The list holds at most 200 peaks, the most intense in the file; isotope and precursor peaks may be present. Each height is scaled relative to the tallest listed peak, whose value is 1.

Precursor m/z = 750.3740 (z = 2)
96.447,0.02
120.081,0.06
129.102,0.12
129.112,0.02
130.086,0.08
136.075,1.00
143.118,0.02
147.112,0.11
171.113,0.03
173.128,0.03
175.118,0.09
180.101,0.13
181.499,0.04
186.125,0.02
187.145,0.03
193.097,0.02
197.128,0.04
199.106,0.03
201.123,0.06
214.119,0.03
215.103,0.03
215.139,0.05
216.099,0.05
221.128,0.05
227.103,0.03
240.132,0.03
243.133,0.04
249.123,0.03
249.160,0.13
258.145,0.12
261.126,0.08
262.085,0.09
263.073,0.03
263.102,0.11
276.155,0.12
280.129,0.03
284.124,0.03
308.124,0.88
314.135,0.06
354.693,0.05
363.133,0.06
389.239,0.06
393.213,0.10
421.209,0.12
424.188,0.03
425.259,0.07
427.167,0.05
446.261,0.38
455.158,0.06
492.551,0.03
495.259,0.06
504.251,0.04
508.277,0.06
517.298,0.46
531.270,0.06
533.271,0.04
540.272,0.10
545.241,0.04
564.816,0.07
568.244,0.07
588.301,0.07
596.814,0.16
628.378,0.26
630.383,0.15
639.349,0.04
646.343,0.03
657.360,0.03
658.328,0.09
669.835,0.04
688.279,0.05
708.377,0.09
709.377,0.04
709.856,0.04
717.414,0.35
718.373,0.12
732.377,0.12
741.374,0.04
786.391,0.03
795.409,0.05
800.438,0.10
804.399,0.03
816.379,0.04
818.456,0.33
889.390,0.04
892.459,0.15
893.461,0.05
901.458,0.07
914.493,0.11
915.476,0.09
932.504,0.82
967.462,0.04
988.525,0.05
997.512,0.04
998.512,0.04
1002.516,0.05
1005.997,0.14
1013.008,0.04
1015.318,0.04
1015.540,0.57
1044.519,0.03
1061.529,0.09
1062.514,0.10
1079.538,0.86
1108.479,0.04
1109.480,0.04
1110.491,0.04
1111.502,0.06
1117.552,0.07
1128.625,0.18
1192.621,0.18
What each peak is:
  147.112 y1
  276.155 y2
  389.239 y3
  446.261 y4
  517.298 y5
  630.383 y6
  717.414 y7
  818.456 y8
  932.504 y9
  1079.538 y10
  540.272 y10++
  1192.621 y11
  596.814 y11++
  308.124 b3
  421.209 b4
  568.244 b5
  1111.502 b11
  129.102 y1-H2O
  130.086 y1-NH3
  258.145 y2-H2O
  914.493 y9-H2O
  915.476 y9-NH3
  1015.540 y10-CH4SO
  1061.529 y10-H2O
  1062.514 y10-NH3
  508.277 y10-CH4SO++
  531.270 y10-H2O++
  1128.625 y11-CH4SO
  564.816 y11-CH4SO++
  588.301 y11-NH3++
  669.835 y12-NH3++
  280.129 a3
  393.213 a4
  718.373 precursor-CH4SO++
  741.374 precursor-H2O++
  143.118 internal-GL-CO
  171.113 internal-GL
  173.128 internal-SI-CO
  201.123 internal-SI
  215.139 internal-LE-CO
  216.099 internal-NT
  243.133 internal-LE
  261.126 internal-IM[Oxidation]
  262.085 internal-M[Oxidation]N
  363.133 internal-M[Oxidation]NT
  424.188 internal-YIM[Oxidation]
  136.075 immonium Y
Call: SGYIM[Oxidation]NTSIAGLEK
Match probability: 99%
Elemental formula: C64H106N16O23S
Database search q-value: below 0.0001
Protein match: NADH dehydrogenase [ubiquinone] iron-sulfur protein 1, mitochondrial (KIW84_053522, A0A9D4WSZ6)
Species: Pisum sativum
Order taken from the database: S1-Y3

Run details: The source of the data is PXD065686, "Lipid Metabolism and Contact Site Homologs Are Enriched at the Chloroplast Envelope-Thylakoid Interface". Organism: Lathyrus oleraceus. The sample: material: chloroplast membrane fraction; extract: sucrose gradient membrane fraction, in-gel tryptic digest. Protease used: trypsin. Data acquired on Orbitrap Eclipse.